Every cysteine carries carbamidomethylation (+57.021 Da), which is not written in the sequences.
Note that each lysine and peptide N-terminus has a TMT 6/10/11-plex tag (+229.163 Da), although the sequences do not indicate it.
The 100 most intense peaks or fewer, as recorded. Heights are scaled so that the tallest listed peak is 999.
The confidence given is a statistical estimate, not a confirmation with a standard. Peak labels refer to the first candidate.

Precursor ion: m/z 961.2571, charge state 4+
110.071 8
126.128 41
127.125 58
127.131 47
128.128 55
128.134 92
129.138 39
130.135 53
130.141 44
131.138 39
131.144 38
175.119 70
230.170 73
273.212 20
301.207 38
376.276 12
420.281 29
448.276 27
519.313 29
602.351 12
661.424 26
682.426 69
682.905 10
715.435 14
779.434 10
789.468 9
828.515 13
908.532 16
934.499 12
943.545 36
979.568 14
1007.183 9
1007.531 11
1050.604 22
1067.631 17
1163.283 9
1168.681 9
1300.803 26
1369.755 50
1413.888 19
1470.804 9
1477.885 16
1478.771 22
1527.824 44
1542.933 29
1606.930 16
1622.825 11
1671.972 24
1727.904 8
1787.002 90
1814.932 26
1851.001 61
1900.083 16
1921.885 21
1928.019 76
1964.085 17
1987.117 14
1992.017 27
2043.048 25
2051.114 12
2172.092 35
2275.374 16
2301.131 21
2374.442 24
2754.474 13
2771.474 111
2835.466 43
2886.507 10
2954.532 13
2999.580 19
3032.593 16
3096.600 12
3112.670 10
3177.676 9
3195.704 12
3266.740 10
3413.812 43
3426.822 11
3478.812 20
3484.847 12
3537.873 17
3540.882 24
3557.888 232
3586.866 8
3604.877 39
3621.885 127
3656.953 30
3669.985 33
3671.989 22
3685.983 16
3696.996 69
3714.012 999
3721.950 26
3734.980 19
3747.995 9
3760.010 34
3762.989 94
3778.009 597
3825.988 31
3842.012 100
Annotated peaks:
- y1 +R, 175.119
- y6, 682.426
- y10, 1067.631
- y11 +T, 1168.681
- y13 +NS, 1369.755
- y14 +T, 1470.804
- y19, 1992.017
- y24, 2835.466
- b1 +A, 301.207
- b2 +F, 448.276
- b3 +A, 519.313
- b5 +M(ox)I, 779.434
- b8²⁺ +IDK, 682.905
- b9 +L, 1477.885
- b10 +E, 1606.930
- b12 +ED, 1851.001
- b13 +I, 1964.085
- b14 +S, 2051.114
- y8-NH3, 908.532
- y9-NH3, 979.568
- y10-NH3, 1050.604
- y17-CH4SO, 1727.904
- y18-CH4SO, 1814.932
- y19-CH4SO, 1928.019
- y20-CH4SO, 2043.048
- y21-CH4SO, 2172.092
- y22-CH4SO, 2301.131
- y24-CH4SO, 2771.474
- y25-CH4SO, 2886.507
- y26-CH4SO, 2999.580
- y27-CH4SO, 3112.670
- b4-CH4SO, 602.351
- b5-CH4SO, 715.435
- b6-CH4SO, 828.515
- b7-CH4SO, 943.545
- b8-CH4SO, 1300.803
- b9-CH4SO, 1413.888
- b10-CH4SO, 1542.933
- b11-CH4SO, 1671.972
- b12-CH4SO, 1787.002
- b13-CH4SO, 1900.083
- b14-CH4SO, 1987.117
- b25-CH4SO, 3096.600
- a1, 273.212
- a2, 420.281
- prec, 3842.012
- tag ion, 230.170
- tag reporter, 126.128
- tag reporter, 127.125
- tag reporter, 127.131
- tag reporter, 128.128
- tag reporter, 128.134
- tag reporter, 129.138
- tag reporter, 130.135
- tag reporter, 130.141
- tag reporter, 131.138
- tag reporter, 131.144
Best hit: AFAM(ox)IIDKLEEDISSSM(ox)TNSTAASRPPVTLR
ID confidence: strong
Intensity explained: 41%; Bond coverage: 17 of 30; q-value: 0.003; Measured neutral mass: 3840.999 Da; Order not shown by the fragments: M4-I5, I6-D7, E11-D12, S15-M17, N19-S20, A22-R25, P26-L30

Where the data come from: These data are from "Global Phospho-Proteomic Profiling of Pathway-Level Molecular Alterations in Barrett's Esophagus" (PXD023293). The biological material was derived from Homo sapiens. Sample conditions: material: esophageal biopsy; multiplexed: Barrett's esophagus, paired adjacent normal and non-Barrett's control biopsies. Digestion was done with trypsin. What were the spectra measured on? Q Exactive HF-X. Note that fragments of known charge are reported as if singly charged.